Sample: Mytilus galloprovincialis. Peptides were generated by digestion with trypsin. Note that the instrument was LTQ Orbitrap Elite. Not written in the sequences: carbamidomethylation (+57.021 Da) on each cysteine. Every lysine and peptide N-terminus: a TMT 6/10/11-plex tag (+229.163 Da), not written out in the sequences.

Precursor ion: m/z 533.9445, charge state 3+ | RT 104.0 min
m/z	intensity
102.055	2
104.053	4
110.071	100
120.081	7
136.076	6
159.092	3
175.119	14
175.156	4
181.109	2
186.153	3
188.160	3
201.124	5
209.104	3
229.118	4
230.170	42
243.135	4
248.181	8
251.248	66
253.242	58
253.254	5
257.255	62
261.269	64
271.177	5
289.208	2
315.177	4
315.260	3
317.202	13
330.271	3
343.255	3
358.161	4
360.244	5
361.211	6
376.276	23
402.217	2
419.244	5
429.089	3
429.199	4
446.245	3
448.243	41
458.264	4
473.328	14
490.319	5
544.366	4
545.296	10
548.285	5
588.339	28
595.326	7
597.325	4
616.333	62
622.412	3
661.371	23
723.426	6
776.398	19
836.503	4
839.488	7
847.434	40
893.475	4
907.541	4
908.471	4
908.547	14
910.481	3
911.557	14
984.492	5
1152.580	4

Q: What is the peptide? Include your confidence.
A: SMPAHADLEMLR
Estimated probability: 99%
Could also be: nothing close

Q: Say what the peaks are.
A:
m/z 102.055: immonium E
m/z 104.053: immonium M
m/z 110.071: immonium H
m/z 175.119: y1+
m/z 230.170: intact tag
m/z 271.177: y2-NH3+
m/z 289.208: a1+
m/z 317.202: b1+
m/z 358.161: DLE internal
m/z 402.217: y3-NH3+
m/z 419.244: y3+
m/z 429.199: ADLE internal
m/z 448.243: b2+
m/z 545.296: b3+
m/z 548.285: y4+
m/z 588.339: a4+
m/z 616.333: b4+
m/z 661.371: y5+
m/z 776.398: y6+
m/z 847.434: y7+
m/z 984.492: y8+
m/z 1152.580: y10+

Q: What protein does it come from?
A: Dynein axonemal intermediate chain 4 (MGAL_10B048870, A0A8B6GZR0), residues 392 to 403.

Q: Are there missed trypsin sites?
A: Zero.

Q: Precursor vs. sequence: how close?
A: m/z (calc) = 533.9443; error = +0.3 ppm.

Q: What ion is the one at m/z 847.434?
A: It is y7+ at m/z 847.434: the last 7 residues (ADLEMLR), charge 1+.